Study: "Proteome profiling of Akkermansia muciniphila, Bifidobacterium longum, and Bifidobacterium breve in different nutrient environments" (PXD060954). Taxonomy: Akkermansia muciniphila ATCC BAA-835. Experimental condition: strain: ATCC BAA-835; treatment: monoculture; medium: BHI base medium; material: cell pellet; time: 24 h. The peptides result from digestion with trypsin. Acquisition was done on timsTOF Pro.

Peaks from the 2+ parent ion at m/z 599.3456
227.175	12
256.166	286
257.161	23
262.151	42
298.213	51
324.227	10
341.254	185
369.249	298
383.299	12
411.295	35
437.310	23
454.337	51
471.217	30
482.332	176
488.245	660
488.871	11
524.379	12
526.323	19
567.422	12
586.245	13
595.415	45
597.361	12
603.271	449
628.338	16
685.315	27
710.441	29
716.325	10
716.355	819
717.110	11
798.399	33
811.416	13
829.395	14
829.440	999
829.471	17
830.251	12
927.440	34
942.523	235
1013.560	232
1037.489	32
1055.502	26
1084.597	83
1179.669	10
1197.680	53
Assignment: IAAILLDPESR
Reliability: high, 99%
Formula: C53H92N14O17 | Theoretical neutral mass: 1196.6765 Da | Error: +0.1 ppm | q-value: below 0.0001 | Protein match: Aldose 1-epimerase (Amuc_1309, B2URP8) | Protein's organism: Akkermansia muciniphila | Neutral mass: 1196.677 Da | Residues the ladder does not order: P8-E9, S10-R11
Marked peaks:
- internal IL, 227.175
- b3, 256.166
- y2, 262.151
- internal AIL, 298.213
- a4, 341.254
- b4, 369.249
- internal AILL, 411.295
- a5, 454.337
- y4-NH3, 471.217
- b5, 482.332
- y4, 488.245
- a6, 567.422
- y5-NH3, 586.245
- b6, 595.415
- y5, 603.271
- b7, 710.441
- y6, 716.355
- y7, 829.440
- y8, 942.523
- y9, 1013.560
- y10, 1084.597
- p, 1197.680
Further peaks fit a co-eluting peptide: AAQELDEFFK [z=2] - y5 685.315, y6 798.399, y7 927.440, y8 1055.502